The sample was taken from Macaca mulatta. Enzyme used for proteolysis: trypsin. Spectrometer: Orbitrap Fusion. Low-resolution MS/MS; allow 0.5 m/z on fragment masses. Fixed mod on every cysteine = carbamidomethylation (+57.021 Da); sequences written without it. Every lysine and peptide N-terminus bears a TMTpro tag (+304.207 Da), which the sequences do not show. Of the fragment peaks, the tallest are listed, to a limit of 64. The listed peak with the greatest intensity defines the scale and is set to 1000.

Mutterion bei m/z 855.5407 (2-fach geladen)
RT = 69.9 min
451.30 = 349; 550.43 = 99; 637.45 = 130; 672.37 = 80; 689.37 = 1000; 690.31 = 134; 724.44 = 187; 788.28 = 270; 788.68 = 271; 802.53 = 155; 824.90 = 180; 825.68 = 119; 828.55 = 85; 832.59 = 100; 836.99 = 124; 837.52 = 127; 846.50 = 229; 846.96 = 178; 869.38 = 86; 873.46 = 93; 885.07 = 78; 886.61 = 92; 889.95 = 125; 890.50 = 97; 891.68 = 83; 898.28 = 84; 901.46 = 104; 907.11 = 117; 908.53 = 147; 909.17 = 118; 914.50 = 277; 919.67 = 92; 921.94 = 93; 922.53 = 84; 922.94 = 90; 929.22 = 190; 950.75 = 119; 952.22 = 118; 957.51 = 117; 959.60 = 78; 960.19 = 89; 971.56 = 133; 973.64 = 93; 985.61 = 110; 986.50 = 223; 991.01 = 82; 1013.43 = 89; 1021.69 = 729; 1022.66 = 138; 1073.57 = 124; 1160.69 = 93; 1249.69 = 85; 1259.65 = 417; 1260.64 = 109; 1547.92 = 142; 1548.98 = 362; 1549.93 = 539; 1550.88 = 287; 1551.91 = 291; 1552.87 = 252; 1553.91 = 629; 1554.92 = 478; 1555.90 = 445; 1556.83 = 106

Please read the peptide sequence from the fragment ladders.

The precursor, m/z 855.5407 with charge state 2+, has neutral mass 1709.067 Da.

y ladder, starting at 19.018 for water plus a proton, read from the C-terminus:
y1 451.30: +432.28 = K(+304.21)
y2 550.43: +99.13 = V
y3 637.45: +87.02 = S
y4 724.44: +86.99 = S
y5 837.52: +113.08 = L/I
y6 908.53: +71.01 = A
y7 1021.69: +113.16 = L/I
y9 1249.69: +228.00 = a gap consistent with D + L/I, or E + V, or M + P, or N + N
MH+ exceeds the last y ion by 460.38, corresponding to R with the terminal +304.21

For the b series, read from the N-terminus and start from a proton (1.007):
b? 689.37: +688.36 = an unresolved gap
b? 802.53: +113.16 = L/I
b? 873.46: +70.93 = A
b? 986.50: +113.04 = L/I
b? 1073.57: +87.07 = S
b? 1160.69: +87.12 = S
b? 1259.65: +98.96 = V
What remains between the final b ion and the whole peptide (MH+, less water)? 432.41 = K(+304.21)

The steps fix R[228.00 Da]LALSSVK, where a mass stands for residues that they leave open. I and L are not distinguished.

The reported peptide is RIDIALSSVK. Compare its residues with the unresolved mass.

ID weighs 228.111, for the gap of 228.00.
Total: 1709.070 Da calculated, 1709.067 Da from the precursor.

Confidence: confident, 99%
Labelled peaks: [(689.37, "b3"), (1021.69, "y7"), (1259.65, "b9"), (451.30, "y1"), (846.50, "precursor-H2O 2+"), (986.50, "b6"), (724.44, "y4"), (802.53, "b4"), (908.53, "y6"), (1022.66, "y7 isotope"), (690.31, "b3 isotope"), (637.45, "y3"), (837.52, "y5"), (1073.57, "b7"), (1260.64, "b9 isotope"), (550.43, "y2"), (890.50, "y6-H2O"), (1160.69, "b8"), (873.46, "b5"), (1249.69, "y9"), (672.37, "b3-NH3")]